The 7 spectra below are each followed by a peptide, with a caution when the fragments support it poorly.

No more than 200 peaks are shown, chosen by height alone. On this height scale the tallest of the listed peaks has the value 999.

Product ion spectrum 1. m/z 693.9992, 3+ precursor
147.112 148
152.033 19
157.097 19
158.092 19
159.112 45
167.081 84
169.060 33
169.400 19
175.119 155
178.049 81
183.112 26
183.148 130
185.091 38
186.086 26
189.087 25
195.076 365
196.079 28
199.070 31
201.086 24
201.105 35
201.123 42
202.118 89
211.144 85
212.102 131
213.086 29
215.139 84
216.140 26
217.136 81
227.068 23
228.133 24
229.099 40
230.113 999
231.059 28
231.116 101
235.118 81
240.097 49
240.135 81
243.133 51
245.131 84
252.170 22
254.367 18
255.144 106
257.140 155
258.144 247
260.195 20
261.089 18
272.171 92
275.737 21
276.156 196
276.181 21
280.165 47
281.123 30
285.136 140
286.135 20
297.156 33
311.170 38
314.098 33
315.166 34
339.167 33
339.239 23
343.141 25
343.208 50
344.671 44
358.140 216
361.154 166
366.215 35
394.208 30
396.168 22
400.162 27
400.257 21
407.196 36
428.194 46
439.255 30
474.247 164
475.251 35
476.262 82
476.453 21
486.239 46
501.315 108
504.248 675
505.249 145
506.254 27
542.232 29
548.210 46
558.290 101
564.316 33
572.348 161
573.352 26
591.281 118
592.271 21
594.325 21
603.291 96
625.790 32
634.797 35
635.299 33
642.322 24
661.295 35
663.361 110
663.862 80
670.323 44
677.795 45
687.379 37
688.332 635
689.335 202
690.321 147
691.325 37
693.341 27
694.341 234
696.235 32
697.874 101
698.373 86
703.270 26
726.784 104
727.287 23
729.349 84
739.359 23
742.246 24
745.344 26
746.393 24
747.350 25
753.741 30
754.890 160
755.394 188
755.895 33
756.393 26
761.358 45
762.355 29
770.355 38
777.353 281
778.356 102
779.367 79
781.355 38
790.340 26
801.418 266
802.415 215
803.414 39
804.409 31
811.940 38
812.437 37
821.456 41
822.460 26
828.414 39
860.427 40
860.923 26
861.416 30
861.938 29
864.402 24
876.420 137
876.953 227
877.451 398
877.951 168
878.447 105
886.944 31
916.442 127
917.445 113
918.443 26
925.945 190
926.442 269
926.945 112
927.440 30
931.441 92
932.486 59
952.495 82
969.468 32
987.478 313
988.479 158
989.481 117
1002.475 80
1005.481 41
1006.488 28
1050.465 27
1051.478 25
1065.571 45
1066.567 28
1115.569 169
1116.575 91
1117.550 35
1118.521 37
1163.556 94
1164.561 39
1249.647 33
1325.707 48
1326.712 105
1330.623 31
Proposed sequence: TQMLNS(ph)PIKADLPSPMEK
P(correct): 99%
Fragment annotation: {"147.112": "y1+", "276.156": "y2+", "407.196": "y3+", "504.248": "y4+", "591.281": "y5+", "688.332": "y6+", "344.671": "y6++", "801.418": "y7+", "916.442": "y8+", "987.478": "y9+", "1115.569": "y10+", "558.290": "y10++", "1325.707": "y12+", "663.361": "y12++", "860.427": "y15++", "925.945": "y16++", "230.113": "b2+", "361.154": "b3+", "258.144": "y2-H2O+", "486.239": "y4-H2O+", "670.323": "y6-H2O+", "969.468": "y9-H2O+", "697.874": "y13-H3PO4++", "754.890": "y14-H3PO4++", "876.953": "y16-H3PO4++", "212.102": "b2-H2O+", "213.086": "b2-NH3+", "343.141": "b3-H2O+", "202.118": "a2+", "157.097": "PS-CO internal", "167.081": "PS-H2O internal", "183.148": "PI-CO internal", "185.091": "PS internal", "201.105": "PM-CO internal", "211.144": "PI internal", "217.136": "ML-CO internal", "228.133": "LN internal", "229.099": "PM internal", "245.131": "ML internal", "261.089": "ME internal", "315.166": "KAD internal", "339.239": "PIK internal", "358.140": "PME internal", "542.232": "PSPME internal", "231.116": "b2+ iso1", "505.249": "y4+ iso1", "506.254": "y4+ iso2", "663.862": "y12++ iso1", "689.335": "y6+ iso1", "698.373": "y13-H3PO4++ iso1", "755.394": "y14-H3PO4++ iso1", "755.895": "y14-H3PO4++ iso2", "756.393": "y14-H3PO4++ iso3", "802.415": "y7+ iso1", "803.414": "y7+ iso2", "804.409": "y7+ iso3", "860.923": "y15++ iso1", "861.416": "y15++ iso2", "877.451": "y16-H3PO4++ iso1", "877.951": "y16-H3PO4++ iso2", "878.447": "y16-H3PO4++ iso3", "917.445": "y8+ iso1", "918.443": "y8+ iso2", "926.442": "y16++ iso1", "926.945": "y16++ iso2", "927.440": "y16++ iso3", "988.479": "y9+ iso1", "989.481": "y9+ iso2", "1116.575": "y10+ iso1"}

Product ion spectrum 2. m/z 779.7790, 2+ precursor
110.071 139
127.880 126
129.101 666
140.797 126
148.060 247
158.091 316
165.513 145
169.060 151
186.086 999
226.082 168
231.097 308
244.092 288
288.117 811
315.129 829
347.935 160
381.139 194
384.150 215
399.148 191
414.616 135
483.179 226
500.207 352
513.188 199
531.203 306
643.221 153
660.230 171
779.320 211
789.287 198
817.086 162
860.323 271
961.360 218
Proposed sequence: NAENATAEENEGT(ph)E
P(correct): 85%
Other contenders: NAENAT(ph)AEENEGTE (confidence 15%)
The doubt is over which residue is modified.
Fragment annotation for the first candidate: {"148.060": "y1+", "186.086": "b2+", "315.129": "b3+", "500.207": "b5+", "231.097": "y2-H3PO4+", "288.117": "y3-H3PO4+", "531.203": "y5-H3PO4+", "660.230": "y6-H3PO4+", "789.287": "y7-H3PO4+", "860.323": "y8-H3PO4+", "961.360": "y9-H3PO4+", "169.060": "b2-NH3+", "483.179": "b5-NH3+", "158.091": "a2+", "226.082": "EN-H2O internal", "244.092": "EN internal"}

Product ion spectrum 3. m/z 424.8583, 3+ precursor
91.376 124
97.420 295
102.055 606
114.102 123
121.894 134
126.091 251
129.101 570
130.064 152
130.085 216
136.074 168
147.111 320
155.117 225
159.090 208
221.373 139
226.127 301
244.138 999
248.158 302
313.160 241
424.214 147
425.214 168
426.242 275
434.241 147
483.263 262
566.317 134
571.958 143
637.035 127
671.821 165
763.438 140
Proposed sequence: RSS(ph)LGEEWTK
P(correct): 55%
Other contenders: RS(ph)SLGEEWTK (confidence 40%)
The doubt is over which residue is modified.
Fragment annotation for the first candidate: {"147.111": "y1+", "248.158": "y2+", "434.241": "y3+", "244.138": "b2+", "129.101": "y1-H2O+", "130.085": "y1-NH3+", "226.127": "b2-H2O+", "313.160": "b3-H3PO4+", "483.263": "b5-H3PO4+", "102.055": "imm. E", "159.090": "imm. W"}

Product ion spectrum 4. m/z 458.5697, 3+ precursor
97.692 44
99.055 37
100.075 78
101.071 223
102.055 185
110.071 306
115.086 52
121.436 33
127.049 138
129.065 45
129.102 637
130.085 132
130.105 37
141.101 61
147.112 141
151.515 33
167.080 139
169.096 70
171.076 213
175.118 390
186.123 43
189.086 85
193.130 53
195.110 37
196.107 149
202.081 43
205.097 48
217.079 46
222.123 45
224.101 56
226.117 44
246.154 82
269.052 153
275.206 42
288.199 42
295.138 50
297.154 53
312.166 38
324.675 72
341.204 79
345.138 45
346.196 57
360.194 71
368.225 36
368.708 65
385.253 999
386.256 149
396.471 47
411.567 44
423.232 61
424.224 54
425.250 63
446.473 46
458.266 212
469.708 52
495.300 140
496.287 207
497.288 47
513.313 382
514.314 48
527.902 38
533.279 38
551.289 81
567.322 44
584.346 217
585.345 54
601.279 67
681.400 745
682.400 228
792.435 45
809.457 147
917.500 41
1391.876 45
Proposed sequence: TS(ph)PAKQPAQPIR
P(correct): 95%
Fragment annotation: {"175.118": "y1+", "288.199": "y2+", "385.253": "y3+", "193.130": "y3++", "513.313": "y4+", "584.346": "y5+", "681.400": "y6+", "341.204": "y6++", "809.457": "y7+", "269.052": "b2+", "368.225": "y3-NH3+", "495.300": "y4-H2O+", "496.287": "y4-NH3+", "567.322": "y5-NH3+", "792.435": "y7-NH3+", "171.076": "b2-H3PO4+", "141.101": "PA-CO internal", "169.096": "PA internal", "226.117": "QP internal", "297.154": "QPA internal", "425.250": "PAKQ internal", "101.071": "imm. Q", "386.256": "y3+ iso1", "497.288": "y4-NH3+ iso1", "514.314": "y4+ iso1", "585.345": "y5+ iso1", "682.400": "y6+ iso1"}

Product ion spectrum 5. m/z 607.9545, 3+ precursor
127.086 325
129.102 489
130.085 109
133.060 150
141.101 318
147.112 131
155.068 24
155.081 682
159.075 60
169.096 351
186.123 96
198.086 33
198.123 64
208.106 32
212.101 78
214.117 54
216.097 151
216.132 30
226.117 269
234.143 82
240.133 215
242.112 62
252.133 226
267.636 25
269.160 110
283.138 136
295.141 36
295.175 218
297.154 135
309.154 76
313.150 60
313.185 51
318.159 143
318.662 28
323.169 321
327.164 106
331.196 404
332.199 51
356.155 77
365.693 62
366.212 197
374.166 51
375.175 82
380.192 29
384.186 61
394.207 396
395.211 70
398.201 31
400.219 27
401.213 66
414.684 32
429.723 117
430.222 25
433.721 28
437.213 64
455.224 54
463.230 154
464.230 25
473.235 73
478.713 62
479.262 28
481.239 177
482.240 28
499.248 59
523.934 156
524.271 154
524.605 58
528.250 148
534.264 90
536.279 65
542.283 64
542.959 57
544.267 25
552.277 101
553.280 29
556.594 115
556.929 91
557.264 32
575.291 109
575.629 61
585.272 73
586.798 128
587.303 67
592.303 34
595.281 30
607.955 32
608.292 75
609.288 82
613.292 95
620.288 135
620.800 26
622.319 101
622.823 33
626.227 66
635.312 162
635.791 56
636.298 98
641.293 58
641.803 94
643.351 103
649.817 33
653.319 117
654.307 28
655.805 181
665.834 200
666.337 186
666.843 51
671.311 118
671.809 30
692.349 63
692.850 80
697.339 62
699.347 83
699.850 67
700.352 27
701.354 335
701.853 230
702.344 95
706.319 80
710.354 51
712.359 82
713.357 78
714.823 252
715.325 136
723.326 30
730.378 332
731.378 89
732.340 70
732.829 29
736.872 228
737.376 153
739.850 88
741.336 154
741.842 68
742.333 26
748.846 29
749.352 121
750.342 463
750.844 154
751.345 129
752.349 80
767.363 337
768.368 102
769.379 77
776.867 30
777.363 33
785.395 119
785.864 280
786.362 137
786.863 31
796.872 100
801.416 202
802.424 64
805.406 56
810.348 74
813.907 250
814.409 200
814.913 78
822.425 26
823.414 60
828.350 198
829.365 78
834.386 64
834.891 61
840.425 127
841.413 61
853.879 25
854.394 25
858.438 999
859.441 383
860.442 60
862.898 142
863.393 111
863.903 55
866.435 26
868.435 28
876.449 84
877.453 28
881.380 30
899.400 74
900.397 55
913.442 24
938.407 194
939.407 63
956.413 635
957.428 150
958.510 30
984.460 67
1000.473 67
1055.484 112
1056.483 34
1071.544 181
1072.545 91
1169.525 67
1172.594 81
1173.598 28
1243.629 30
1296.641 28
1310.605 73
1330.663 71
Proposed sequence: PGPAASATNVGASSRS(ph)PSK
P(correct): 90%
Other contenders: PGPAASATNVGASS(ph)RSPSK (confidence 5%)
The doubt is over which residue is modified.
Fragment annotation for the first candidate: {"147.112": "y1+", "234.143": "y2+", "331.196": "y3+", "741.336": "y6+", "828.350": "y7+", "414.684": "y7++", "899.400": "y8+", "956.413": "y9+", "478.713": "y9++", "1055.484": "y10+", "528.250": "y10++", "1169.525": "y11+", "585.272": "y11++", "635.791": "y12++", "671.311": "y13++", "714.823": "y14++", "750.342": "y15++", "785.864": "y16++", "834.386": "y17++", "556.594": "y17+++", "862.898": "y18++", "155.081": "b2+", "252.133": "b3+", "323.169": "b4+", "394.207": "b5+", "481.239": "b6+", "552.277": "b7+", "653.319": "b8+", "767.363": "b9+", "866.435": "b10+", "129.102": "y1-H2O+", "130.085": "y1-NH3+", "216.132": "y2-H2O+", "313.185": "y3-H2O+", "400.219": "y4-H3PO4+", "643.351": "y6-H3PO4+", "730.378": "y7-H3PO4+", "810.348": "y7-H2O+", "365.693": "y7-H3PO4++", "801.416": "y8-H3PO4+", "881.380": "y8-H2O+", "401.213": "y8-H3PO4++", "858.438": "y9-H3PO4+", "938.407": "y9-H2O+", "429.723": "y9-H3PO4++", "479.262": "y10-H3PO4++", "1071.544": "y11-H3PO4+", "536.279": "y11-H3PO4++", "1172.594": "y12-H3PO4+", "586.798": "y12-H3PO4++", "1243.629": "y13-H3PO4+", "622.319": "y13-H3PO4++", "1330.663": "y14-H3PO4+", "665.834": "y14-H3PO4++", "706.319": "y14-NH3++", "701.354": "y15-H3PO4++", "736.872": "y16-H3PO4++", "785.395": "y17-H3PO4++", "813.907": "y18-H3PO4++", "854.394": "y18-NH3++", "463.230": "b6-H2O+", "534.264": "b7-H2O+", "635.312": "b8-H2O+", "749.352": "b9-H2O+", "697.339": "b16-H3PO4++", "829.365": "b18-H2O++", "127.086": "a2+", "295.175": "a4+", "366.212": "a5+", "575.291": "prec-H3PO4+++", "607.955": "prec+++", "141.101": "PA-CO internal", "159.075": "AS internal", "169.096": "PA internal", "186.123": "NV-CO internal", "198.086": "TN-H2O internal", "214.117": "NV internal", "216.097": "TN internal", "226.117": "GPA internal", "240.133": "PAA internal", "297.154": "GPAA internal", "327.164": "PAAS internal", "374.166": "SATN internal", "398.201": "PAASA internal", "499.248": "PAASAT internal", "332.199": "y3+ iso1", "395.211": "b5+ iso1", "430.222": "y9-H3PO4++ iso1", "464.230": "b6-H2O+ iso1", "482.240": "b6+ iso1", "553.280": "b7+ iso1", "556.929": "y17+++ iso1", "557.264": "y17+++ iso2", "575.629": "prec-H3PO4+++ iso1", "587.303": "y12-H3PO4++ iso1", "622.823": "y13-H3PO4++ iso1", "666.337": "y14-H3PO4++ iso1", "666.843": "y14-H3PO4++ iso2", "671.809": "y13++ iso1", "701.853": "y15-H3PO4++ iso1", "702.344": "y15-H3PO4++ iso2", "715.325": "y14++ iso1", "731.378": "y7-H3PO4+ iso1", "737.376": "y16-H3PO4++ iso1", "742.333": "y6+ iso1", "750.844": "y15++ iso1", "751.345": "y15++ iso2", "768.368": "b9+ iso1", "769.379": "b9+ iso2", "786.362": "y16++ iso1", "786.863": "y16++ iso2", "802.424": "y8-H3PO4+ iso1", "814.409": "y18-H3PO4++ iso1", "814.913": "y18-H3PO4++ iso2", "834.891": "y17++ iso1", "859.441": "y9-H3PO4+ iso1", "860.442": "y9-H3PO4+ iso2", "863.393": "y18++ iso1", "863.903": "y18++ iso2", "900.397": "y8+ iso1", "939.407": "y9-H2O+ iso1", "957.428": "y9+ iso1", "1056.483": "y10+ iso1", "1072.545": "y11-H3PO4+ iso1", "1173.598": "y12-H3PO4+ iso1"}

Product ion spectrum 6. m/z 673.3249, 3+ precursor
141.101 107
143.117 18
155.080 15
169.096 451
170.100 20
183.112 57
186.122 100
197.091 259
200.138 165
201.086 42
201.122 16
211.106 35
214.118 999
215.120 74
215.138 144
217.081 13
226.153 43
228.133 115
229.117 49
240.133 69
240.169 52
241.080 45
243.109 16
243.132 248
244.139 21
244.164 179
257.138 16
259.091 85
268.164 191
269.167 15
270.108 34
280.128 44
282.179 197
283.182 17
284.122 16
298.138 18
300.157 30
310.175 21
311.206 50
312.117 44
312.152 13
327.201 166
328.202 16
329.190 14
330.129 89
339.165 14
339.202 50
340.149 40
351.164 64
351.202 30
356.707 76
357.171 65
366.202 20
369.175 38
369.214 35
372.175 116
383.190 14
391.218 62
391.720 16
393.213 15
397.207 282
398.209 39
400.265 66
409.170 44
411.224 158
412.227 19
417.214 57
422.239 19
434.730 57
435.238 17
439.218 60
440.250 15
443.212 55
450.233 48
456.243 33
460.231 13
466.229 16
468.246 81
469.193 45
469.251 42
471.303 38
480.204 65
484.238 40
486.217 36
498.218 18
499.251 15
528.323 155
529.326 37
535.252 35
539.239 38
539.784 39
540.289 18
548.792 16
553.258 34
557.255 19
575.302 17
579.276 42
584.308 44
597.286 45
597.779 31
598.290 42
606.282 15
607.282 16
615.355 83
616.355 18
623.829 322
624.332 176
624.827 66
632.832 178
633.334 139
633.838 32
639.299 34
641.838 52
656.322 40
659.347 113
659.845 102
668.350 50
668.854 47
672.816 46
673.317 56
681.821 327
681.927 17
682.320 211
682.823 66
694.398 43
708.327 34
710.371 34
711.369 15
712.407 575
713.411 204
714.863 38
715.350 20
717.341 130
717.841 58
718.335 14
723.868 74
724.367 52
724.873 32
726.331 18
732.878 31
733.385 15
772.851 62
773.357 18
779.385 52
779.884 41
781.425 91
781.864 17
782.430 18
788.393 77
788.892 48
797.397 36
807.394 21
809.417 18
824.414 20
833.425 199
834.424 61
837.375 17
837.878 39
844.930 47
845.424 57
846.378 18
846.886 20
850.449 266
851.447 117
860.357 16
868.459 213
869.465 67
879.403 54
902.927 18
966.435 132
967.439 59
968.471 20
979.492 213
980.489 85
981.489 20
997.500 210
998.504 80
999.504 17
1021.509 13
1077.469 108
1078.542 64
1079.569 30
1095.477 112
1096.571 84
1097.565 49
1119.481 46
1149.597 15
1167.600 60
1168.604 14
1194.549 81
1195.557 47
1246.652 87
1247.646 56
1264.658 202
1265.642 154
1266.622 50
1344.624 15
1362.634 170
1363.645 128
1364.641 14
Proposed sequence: VNLEEAPAVESS(ph)PSGARPK
P(correct): 99%
Fragment annotation: {"244.164": "y2+", "400.265": "y3+", "471.303": "y4+", "528.323": "y5+", "615.355": "y6+", "712.407": "y7+", "356.707": "y7++", "879.403": "y8+", "966.435": "y9+", "1095.477": "y10+", "1194.549": "y11+", "597.779": "y11++", "1362.634": "y13+", "681.821": "y13++", "717.341": "y14++", "781.864": "y15++", "846.378": "y16++", "902.927": "y17++", "214.118": "b2+", "327.201": "b3+", "456.243": "b4+", "656.322": "b6+", "824.414": "b8+", "226.153": "y2-H2O+", "694.398": "y7-H2O+", "781.425": "y8-H3PO4+", "391.218": "y8-H3PO4++", "868.459": "y9-H3PO4+", "434.730": "y9-H3PO4++", "997.500": "y10-H3PO4+", "1077.469": "y10-H2O+", "499.251": "y10-H3PO4++", "539.239": "y10-H2O++", "1096.571": "y11-H3PO4+", "548.792": "y11-H3PO4++", "1167.600": "y12-H3PO4+", "584.308": "y12-H3PO4++", "1264.658": "y13-H3PO4+", "1344.624": "y13-H2O+", "632.832": "y13-H3PO4++", "668.350": "y14-H3PO4++", "708.327": "y14-H2O++", "732.878": "y15-H3PO4++", "772.851": "y15-H2O++", "797.397": "y16-H3PO4++", "837.375": "y16-H2O++", "197.091": "b2-NH3+", "310.175": "b3-NH3+", "439.218": "b4-NH3+", "639.299": "b6-NH3+", "186.122": "a2+", "673.317": "prec+++", "141.101": "AP-CO internal", "169.096": "AP internal", "200.138": "NL-CO internal", "201.086": "EA internal", "201.122": "VE-CO internal", "211.106": "VE-H2O internal", "215.138": "LE-CO internal", "217.081": "ES internal", "228.133": "NL internal", "229.117": "VE internal", "240.133": "APA internal", "241.080": "EE-H2O internal", "243.132": "LE internal", "259.091": "EE internal", "268.164": "PAV internal", "280.128": "EAP-H2O internal", "298.138": "EAP internal", "300.157": "AVE internal", "312.117": "EEA-H2O internal", "330.129": "EEA internal", "339.165": "NLE-H2O internal", "339.202": "APAV internal", "357.171": "NLE internal", "369.175": "EAPA internal", "372.175": "LEE internal", "397.207": "PAVE internal", "443.212": "LEEA internal", "469.251": "PSGAR internal", "484.238": "PAVES internal", "486.217": "NLEE internal", "170.100": "AP internal iso1", "215.120": "b2+ iso1", "244.139": "LE internal iso1", "269.167": "PAV internal iso1", "328.202": "b3+ iso1", "391.720": "y8-H3PO4++ iso1", "398.209": "PAVE internal iso1", "435.238": "y9-H3PO4++ iso1", "529.326": "y5+ iso1", "598.290": "y11++ iso1", "616.355": "y6+ iso1", "633.334": "y13-H3PO4++ iso1", "633.838": "y13-H3PO4++ iso2", "668.854": "y14-H3PO4++ iso1", "682.320": "y13++ iso1", "682.823": "y13++ iso2", "713.411": "y7+ iso1", "717.841": "y14++ iso1", "718.335": "y14++ iso2", "733.385": "y15-H3PO4++ iso1", "773.357": "y15-H2O++ iso1", "782.430": "y8-H3PO4+ iso1", "846.886": "y16++ iso1", "869.465": "y9-H3PO4+ iso1", "967.439": "y9+ iso1", "998.504": "y10-H3PO4+ iso1", "999.504": "y10-H3PO4+ iso2", "1097.565": "y11-H3PO4+ iso1", "1168.604": "y12-H3PO4+ iso1", "1195.557": "y11+ iso1", "1265.642": "y13-H3PO4+ iso1", "1363.645": "y13+ iso1", "1364.641": "y13+ iso2"}

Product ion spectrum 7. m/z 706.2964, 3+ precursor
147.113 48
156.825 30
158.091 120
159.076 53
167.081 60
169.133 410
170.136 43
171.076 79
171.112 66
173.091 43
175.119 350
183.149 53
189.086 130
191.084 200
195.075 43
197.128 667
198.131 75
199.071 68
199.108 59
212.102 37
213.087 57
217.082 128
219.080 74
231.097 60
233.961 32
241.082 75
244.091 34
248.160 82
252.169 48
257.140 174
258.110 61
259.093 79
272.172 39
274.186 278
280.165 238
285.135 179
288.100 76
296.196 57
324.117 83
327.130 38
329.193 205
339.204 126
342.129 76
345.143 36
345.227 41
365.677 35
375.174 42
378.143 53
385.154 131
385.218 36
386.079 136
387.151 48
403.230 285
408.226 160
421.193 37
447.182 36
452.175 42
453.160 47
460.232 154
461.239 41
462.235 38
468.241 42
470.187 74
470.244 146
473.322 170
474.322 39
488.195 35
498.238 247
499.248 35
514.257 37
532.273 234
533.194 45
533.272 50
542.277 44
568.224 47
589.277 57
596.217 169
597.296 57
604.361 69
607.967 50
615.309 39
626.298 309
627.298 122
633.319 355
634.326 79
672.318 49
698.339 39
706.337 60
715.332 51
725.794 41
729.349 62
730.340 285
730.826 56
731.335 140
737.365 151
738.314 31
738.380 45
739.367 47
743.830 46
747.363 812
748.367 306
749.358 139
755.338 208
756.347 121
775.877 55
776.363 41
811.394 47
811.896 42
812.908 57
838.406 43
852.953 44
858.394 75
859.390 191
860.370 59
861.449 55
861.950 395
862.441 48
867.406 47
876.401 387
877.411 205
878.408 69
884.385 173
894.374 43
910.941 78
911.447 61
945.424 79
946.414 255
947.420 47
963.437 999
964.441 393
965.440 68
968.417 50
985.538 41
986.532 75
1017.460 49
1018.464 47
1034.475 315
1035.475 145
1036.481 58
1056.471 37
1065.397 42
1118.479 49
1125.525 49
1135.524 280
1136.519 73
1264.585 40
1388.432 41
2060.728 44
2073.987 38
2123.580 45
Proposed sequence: SMS(ph)PIQEETASENTEEVR
P(correct): 95%
Fragment annotation: {"175.119": "y1+", "274.186": "y2+", "403.230": "y3+", "532.273": "y4+", "633.319": "y5+", "747.363": "y6+", "876.401": "y7+", "963.437": "y8+", "1034.475": "y9+", "1135.524": "y10+", "219.080": "b2+", "386.079": "b3+", "596.217": "b5+", "158.091": "y1-NH3+", "385.218": "y3-H2O+", "514.257": "y4-H2O+", "615.309": "y5-H2O+", "729.349": "y6-H2O+", "730.340": "y6-NH3+", "858.394": "y7-H2O+", "945.424": "y8-H2O+", "946.414": "y8-NH3+", "288.100": "b3-H3PO4+", "385.154": "b4-H3PO4+", "498.238": "b5-H3PO4+", "626.298": "b6-H3PO4+", "755.338": "b7-H3PO4+", "884.385": "b8-H3PO4+", "1065.397": "b9-H2O+", "1056.471": "b10-H3PO4+", "191.084": "a2+", "568.224": "a5+", "159.076": "AS internal", "173.091": "TA internal", "189.086": "SE-CO internal", "199.071": "SE-H2O internal", "213.087": "ET-H2O internal", "217.082": "SE internal", "231.097": "ET internal", "241.082": "EE-H2O internal", "244.091": "EN internal", "258.110": "QE internal", "259.093": "EE internal", "327.130": "ENT-H2O internal", "339.204": "PIQ internal", "345.143": "ENT internal", "378.143": "S(ph)PI internal", "387.151": "QEE internal", "468.241": "PIQE internal", "488.195": "QEET internal", "597.296": "PIQEE internal", "698.339": "PIQEET internal", "499.248": "b5-H3PO4+ iso1", "533.272": "y4+ iso1", "627.298": "b6-H3PO4+ iso1", "634.326": "y5+ iso1", "731.335": "y6-NH3+ iso1", "748.367": "y6+ iso1", "749.358": "y6+ iso2", "756.347": "b7-H3PO4+ iso1", "877.411": "y7+ iso1", "878.408": "y7+ iso2", "947.420": "y8-NH3+ iso1", "964.441": "y8+ iso1", "965.440": "y8+ iso2", "1035.475": "y9+ iso1", "1036.481": "y9+ iso2", "1136.519": "y10+ iso1"}

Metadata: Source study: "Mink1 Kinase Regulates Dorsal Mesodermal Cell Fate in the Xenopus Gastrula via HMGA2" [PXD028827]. Sample from Xenopus tropicalis. Measurements were performed with LTQ Orbitrap Elite as the instrument.